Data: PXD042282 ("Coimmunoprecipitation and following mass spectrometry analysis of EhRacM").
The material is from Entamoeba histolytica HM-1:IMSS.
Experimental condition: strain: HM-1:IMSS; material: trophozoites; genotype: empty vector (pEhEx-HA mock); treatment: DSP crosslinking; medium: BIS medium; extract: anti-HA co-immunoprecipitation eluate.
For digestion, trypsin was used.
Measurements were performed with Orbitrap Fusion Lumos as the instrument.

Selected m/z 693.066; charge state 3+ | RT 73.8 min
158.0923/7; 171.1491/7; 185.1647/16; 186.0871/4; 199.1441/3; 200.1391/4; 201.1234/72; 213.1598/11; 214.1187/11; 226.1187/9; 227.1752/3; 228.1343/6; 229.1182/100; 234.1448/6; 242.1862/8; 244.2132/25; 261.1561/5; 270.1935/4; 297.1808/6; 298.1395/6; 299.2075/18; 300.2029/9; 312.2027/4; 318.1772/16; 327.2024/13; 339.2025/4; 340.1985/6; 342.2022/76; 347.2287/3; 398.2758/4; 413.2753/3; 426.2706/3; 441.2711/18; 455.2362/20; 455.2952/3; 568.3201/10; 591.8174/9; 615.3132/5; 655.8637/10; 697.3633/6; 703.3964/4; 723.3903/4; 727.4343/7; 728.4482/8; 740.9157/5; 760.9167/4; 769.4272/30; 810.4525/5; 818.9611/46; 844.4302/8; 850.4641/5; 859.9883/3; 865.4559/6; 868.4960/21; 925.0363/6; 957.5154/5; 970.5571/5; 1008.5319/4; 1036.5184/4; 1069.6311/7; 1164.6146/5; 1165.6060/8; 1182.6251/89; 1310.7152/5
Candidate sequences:
- DLLVVGGLKPQLFEIHGNK (99%)
Theoretical neutral mass: 2076.1732 Da | Precursor neutral mass: 2076.176 Da | Order not fixed by the main ion series: D1-L2, G7-L8, P10-Q11, N18-K19
Matched peaks: int. VV-CO (171.1491), int. LV-CO (185.1647), int. VV (199.1441), a2+ (201.1234), int. LV (213.1598), int. VGG (214.1187), int. PQ (226.1187), int. LL (227.1752), int. GGL (228.1343), b2+ (229.1182), int. LK (242.1862), y2+ (261.1561), int. GLK (299.2075), y3+ (318.1772), int. VGGL (327.2024), int. PQL (339.2025), b3+ (342.2022), a4+ (413.2753), b4+ (441.2711), y4+ (455.2362), y5+ (568.3201), y10++ (591.8174), int. PQLFE (615.3132), y11++ (655.8637), y6+ (697.3633), y12-H2O++ (703.3964), y13++ (740.9157), y14-NH3++ (760.9167), y14++ (769.4272), y15-NH3++ (810.4525), y15++ (818.9611), y7+ (844.4302), y16-NH3++ (859.9883), y16++ (868.4960), y17++ (925.0363), y8+ (957.5154), y10-H2O+ (1164.6146), y10-NH3+ (1165.6060), y10+ (1182.6251), y11+ (1310.7152)